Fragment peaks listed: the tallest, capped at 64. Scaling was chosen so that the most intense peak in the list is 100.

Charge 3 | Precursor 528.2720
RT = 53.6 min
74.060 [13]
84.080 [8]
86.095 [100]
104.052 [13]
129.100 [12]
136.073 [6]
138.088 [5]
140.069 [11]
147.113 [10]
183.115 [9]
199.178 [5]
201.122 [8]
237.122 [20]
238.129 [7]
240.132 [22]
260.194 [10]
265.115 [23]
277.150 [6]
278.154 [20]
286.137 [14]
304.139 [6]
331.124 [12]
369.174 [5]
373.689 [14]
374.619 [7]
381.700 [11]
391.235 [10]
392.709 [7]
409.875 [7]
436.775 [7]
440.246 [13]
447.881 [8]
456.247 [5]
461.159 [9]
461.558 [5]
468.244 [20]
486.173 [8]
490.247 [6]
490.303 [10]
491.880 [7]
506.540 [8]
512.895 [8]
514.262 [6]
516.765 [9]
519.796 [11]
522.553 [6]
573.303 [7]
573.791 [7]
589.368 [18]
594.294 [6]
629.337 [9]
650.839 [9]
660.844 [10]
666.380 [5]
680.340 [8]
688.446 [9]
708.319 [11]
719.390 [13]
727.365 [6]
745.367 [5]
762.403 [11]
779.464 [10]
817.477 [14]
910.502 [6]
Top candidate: TYISGDALTK[Carbamyl]DDIK (confidence 40%)
Neutral mass: 1581.794 Da
What each peak is:
74.060: y1(2+)
84.080: imm(K-NH3)
86.095: imm(L/I)
129.100: y1-H2O
136.073: imm(Y)
147.113: y1
237.122: a2
260.194: y2
265.115: b2
331.124: internal-SGDA
381.700: y6(2+)
490.247: y4
594.294: y11-H2O(2+)
650.839: y12-H2O(2+)
708.319: b7
745.367: y6-NH3
762.403: y6

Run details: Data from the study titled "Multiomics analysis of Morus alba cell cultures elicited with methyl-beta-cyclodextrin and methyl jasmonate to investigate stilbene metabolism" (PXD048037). Species: Morus alba. Recorded for this sample: material: suspension culture cells; extract: total protein, phenol extraction, tryptic digest. Digestion protease: trypsin. Fragment spectra were generated by CID and measured on 6550 iFunnel Q-TOF LC/MS.